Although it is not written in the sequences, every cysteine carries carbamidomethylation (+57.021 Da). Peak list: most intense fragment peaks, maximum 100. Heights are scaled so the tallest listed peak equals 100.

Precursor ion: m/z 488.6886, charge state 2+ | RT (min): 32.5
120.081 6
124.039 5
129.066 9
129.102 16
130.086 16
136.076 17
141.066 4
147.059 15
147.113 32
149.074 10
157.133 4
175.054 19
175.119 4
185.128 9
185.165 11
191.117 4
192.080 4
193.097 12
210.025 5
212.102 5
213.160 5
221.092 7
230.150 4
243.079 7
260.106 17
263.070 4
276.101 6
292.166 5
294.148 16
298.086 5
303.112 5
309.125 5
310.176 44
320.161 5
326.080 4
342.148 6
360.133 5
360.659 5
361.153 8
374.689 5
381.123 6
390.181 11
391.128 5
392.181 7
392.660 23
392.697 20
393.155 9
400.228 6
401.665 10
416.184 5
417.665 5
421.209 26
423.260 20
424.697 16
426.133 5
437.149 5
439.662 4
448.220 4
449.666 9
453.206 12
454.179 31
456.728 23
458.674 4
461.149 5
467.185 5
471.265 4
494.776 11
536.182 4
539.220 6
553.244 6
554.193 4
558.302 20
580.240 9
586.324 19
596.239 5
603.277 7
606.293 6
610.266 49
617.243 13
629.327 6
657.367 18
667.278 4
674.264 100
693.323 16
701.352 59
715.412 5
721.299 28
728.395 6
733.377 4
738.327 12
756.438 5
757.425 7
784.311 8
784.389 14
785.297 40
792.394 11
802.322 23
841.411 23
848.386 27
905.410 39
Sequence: [Carbamyl]-MQGYCM[Oxidation]K (probable)
Theoretical neutral mass: 975.3612 Da; Precursor error: +1.4 ppm; Share of listed intensity explained: 37%; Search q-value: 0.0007; Observed mass: 975.363 Da
What each peak is: 129.102 = y1-H2O; 130.086 = y1-NH3; 136.076 = Imm-Y; 147.059 = a1; 147.113 = y1; 175.054 = b1; 230.150 = y2-CH4SO; 294.148 = y2; 303.112 = b2; 309.125 = y4^2; 360.133 = b3; 381.123 = int GYC; 390.181 = y3-CH4SO; 393.155 = y6-NH3^2; 401.665 = y6^2; 437.149 = y3-NH3; 454.179 = y3; 553.244 = y4-CH4SO; 610.266 = y5-CH4SO; 617.243 = y4; 674.264 = y5; 738.327 = y6-CH4SO; 785.297 = y6-NH3; 802.322 = y6

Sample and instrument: The sample is from Dehalococcoides mccartyi CBDB1. Protein digestion was performed with trypsin.